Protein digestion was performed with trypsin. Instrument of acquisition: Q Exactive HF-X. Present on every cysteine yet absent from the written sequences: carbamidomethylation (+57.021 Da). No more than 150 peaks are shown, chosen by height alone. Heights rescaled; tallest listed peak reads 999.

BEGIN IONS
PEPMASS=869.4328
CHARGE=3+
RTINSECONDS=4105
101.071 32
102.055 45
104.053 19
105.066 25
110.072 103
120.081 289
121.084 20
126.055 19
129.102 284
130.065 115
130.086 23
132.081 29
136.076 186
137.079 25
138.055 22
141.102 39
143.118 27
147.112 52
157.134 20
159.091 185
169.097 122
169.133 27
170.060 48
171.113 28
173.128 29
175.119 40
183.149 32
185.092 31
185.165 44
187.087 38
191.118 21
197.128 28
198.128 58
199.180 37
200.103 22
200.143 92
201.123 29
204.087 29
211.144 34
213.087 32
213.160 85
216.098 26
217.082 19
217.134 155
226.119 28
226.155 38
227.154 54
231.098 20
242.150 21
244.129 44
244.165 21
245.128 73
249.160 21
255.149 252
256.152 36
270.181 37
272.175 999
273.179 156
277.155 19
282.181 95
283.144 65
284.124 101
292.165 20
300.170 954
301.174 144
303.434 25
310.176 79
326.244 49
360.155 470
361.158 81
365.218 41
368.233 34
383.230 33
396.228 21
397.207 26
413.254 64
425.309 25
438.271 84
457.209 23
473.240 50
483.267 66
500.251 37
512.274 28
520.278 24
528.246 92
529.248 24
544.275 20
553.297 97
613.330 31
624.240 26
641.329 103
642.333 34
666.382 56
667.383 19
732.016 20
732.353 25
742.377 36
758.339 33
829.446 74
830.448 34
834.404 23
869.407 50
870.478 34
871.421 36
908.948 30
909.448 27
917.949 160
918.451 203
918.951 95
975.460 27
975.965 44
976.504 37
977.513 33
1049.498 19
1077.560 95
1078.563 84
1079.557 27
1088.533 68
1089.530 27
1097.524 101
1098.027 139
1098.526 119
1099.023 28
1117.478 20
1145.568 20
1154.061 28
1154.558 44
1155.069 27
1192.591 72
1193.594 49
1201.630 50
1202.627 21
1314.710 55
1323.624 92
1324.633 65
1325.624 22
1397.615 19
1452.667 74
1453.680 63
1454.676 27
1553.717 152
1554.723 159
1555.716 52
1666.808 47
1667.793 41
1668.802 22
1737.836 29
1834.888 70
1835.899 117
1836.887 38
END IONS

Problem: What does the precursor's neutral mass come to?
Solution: (m/z − 1.00728) × 3 = 2605.277 Da.

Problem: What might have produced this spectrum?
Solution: WLIPFDPALTEMDTFYLDKYK - very high, 99%

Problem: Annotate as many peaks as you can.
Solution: 102.055 (imm. E), 104.053 (imm. M), 120.081 (imm. F), 121.084 (imm. F iso1), 129.102 (y1-H2O), 130.086 (y1-NH3), 136.076 (imm. Y), 137.079 (imm. Y iso1), 141.102 (int(PA-CO)), 147.112 (y1), 159.091 (imm. W), 169.097 (int(PA)), 183.149 (int(IP-CO)), 185.092 (int(DP-CO)), 211.144 (int(IP)), 213.087 (int(DP)), 217.082 (int(DT)), 217.134 (int(PF-CO)), 231.098 (int(TE)), 244.129 (int(DK)), 245.128 (int(PF)), 272.175 (a2), 273.179 (a2 iso1), 277.155 (y4^2), 282.181 (int(PAL)), 284.124 (int(DPA)), 292.165 (y2-H2O), 300.170 (b2), 301.174 (b2 iso1), 310.176 (y2), 360.155 (int(PFD)), 361.158 (int(PFD) iso1), 383.230 (int(PALT)), 397.207 (int(DPAL)), 413.254 (b3), 438.271 (y3), 457.209 (int(PFDP)), 473.240 (int(IPFD)), 512.274 (int(PALTE)), 520.278 (int(YLDK)), 528.246 (int(PFDPA)), 529.248 (int(PFDPA) iso1), 553.297 (y4), 641.329 (int(PFDPAL)), 642.333 (int(PFDPAL) iso1), 666.382 (y5), 667.383 (y5 iso1), 732.016 (y18^3), 732.353 (y18^3 iso1), 829.446 (y6), 830.448 (y6 iso1), 908.948 (y15-H2O^2), 909.448 (y15-H2O^2 iso1), 917.949 (y15^2), 918.451 (y15^2 iso1), 918.951 (y15^2 iso2), 975.460 (y16^2), 975.965 (y16^2 iso1), 976.504 (y7), 977.513 (y7 iso1), 1077.560 (y8), 1078.563 (y8 iso1), 1079.557 (y8 iso2), 1097.524 (y18^2), 1098.027 (y18^2 iso1), 1098.526 (y18^2 iso2), 1099.023 (y18^2 iso3), 1154.061 (y19^2), 1154.558 (y19^2 iso1), 1155.069 (y19^2 iso2), 1192.591 (y9), 1193.594 (y9 iso1), 1323.624 (y10), 1324.633 (y10 iso1), 1452.667 (y11), 1453.680 (y11 iso1), 1454.676 (y11 iso2), 1553.717 (y12), 1554.723 (y12 iso1), 1555.716 (y12 iso2), 1666.808 (y13), 1737.836 (y14), 1834.888 (y15), 1835.899 (y15 iso1), 1836.887 (y15 iso2)